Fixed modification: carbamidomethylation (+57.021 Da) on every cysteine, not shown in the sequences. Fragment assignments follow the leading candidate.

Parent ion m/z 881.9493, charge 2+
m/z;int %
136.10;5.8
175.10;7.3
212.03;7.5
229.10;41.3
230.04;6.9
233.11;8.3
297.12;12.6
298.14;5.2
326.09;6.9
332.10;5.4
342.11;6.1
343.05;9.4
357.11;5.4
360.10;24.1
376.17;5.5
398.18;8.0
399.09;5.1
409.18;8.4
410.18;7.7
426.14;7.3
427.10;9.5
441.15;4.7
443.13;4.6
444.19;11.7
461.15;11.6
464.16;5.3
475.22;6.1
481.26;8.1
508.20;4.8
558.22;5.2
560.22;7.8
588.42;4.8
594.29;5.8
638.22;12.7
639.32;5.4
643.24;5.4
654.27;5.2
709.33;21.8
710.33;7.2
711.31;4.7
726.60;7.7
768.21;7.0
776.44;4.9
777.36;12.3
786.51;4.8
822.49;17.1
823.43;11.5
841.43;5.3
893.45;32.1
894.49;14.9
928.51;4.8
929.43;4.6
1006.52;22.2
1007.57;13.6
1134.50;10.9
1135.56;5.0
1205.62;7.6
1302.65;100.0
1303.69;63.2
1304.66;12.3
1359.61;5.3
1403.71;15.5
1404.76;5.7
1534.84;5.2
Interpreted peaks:
175.10 y1 +R
376.17 y3 +NS
475.22 y4 +V
638.22 y5 +Y
709.33 y6 +A
822.49 y7 +L
893.45 y8 +A
1006.52 y9 +L
1134.50 y10 +Q
1205.62 y11 +A
1302.65 y12 +P
1403.71 y13 +T
1534.84 y14 +M
229.10 b2 +NN
360.10 b3 +M
461.15 b4 +T
558.22 b5 +P
594.29 y11-18^2
212.03 b2-17
342.11 b3-18
343.05 b3-17
443.13 b4-18
444.19 b4-17
332.10 a3
1359.61 a13
136.10 Y immonium
639.32 y5 M+1
710.33 y6 M+1
823.43 y7 M+1
894.49 y8 M+1
1007.57 y9 M+1
1135.56 y10 M+1
1303.69 y12 M+1
1404.76 y13 M+1
Assignment: NNMTPAQLALAYVNSR (0.99)
Modified residues: none | Calculated mass: 1761.8832 Da | Cleavages seen: 13 of 15 | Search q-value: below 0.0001 | Precursor neutral mass: 1761.884 Da

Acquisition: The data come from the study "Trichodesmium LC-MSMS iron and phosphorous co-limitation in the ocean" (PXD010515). Sampled organism(s): Trichodesmium erythraeum IMS101. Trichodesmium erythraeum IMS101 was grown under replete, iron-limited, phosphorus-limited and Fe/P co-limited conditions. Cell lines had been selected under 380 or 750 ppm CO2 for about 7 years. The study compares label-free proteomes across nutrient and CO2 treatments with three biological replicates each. Sample conditions: strain: IMS101. The digest was prepared with trypsin. Source instrument: Orbitrap Fusion. Fragments were measured at unit resolution, so match them within 0.5 m/z.